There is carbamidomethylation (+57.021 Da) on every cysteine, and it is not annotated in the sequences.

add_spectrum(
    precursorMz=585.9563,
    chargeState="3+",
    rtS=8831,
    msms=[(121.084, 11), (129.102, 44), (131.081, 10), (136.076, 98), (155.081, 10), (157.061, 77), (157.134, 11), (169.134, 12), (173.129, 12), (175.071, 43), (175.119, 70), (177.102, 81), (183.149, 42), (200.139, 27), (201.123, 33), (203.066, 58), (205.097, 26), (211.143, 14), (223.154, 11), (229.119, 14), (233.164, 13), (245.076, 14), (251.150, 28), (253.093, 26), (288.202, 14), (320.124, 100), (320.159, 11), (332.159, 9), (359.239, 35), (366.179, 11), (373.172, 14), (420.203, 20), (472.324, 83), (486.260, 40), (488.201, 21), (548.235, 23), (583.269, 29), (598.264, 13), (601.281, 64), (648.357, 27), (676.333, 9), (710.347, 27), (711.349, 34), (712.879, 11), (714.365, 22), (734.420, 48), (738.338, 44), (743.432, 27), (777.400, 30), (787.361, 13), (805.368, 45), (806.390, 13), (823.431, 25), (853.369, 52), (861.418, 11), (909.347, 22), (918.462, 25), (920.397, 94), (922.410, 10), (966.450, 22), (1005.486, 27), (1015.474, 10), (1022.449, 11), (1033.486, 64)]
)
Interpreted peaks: y1 at 175.119, y2 at 288.202, y3 at 359.239, y4 at 472.324, y6 at 734.420, y10 2+ at 648.357, y11 2+ at 712.879, y12 2+ at 777.400, b2 at 203.066, b8 at 1022.449, a2 at 175.071, Y immonium at 136.076
Putative peptide: SDEEYRELFDLALR, high
PTMs: none
Calculated mass: 1754.8475 Da
Precursor error: -0.3 ppm
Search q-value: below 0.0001
Source protein: Cytoplasmic FMR1-interacting protein 2 (Cyfip2, Q5SQX6)
Protein's organism: Mus musculus
Residues whose order the peaks leave open: S1-D2, Y5-L8, F9-D10

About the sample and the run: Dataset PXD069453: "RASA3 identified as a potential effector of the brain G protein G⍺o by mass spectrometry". The sample material stems from Mus musculus. Recorded for this sample: material: whole brain lysate immunoprecipitate; treatment: anti-Gαo IP, GTPγS; dose: 100 µM nucleotide; extract: gel plug in-gel tryptic digest. The enzyme used for digestion was trypsin. MS instrument: Q Exactive Plus.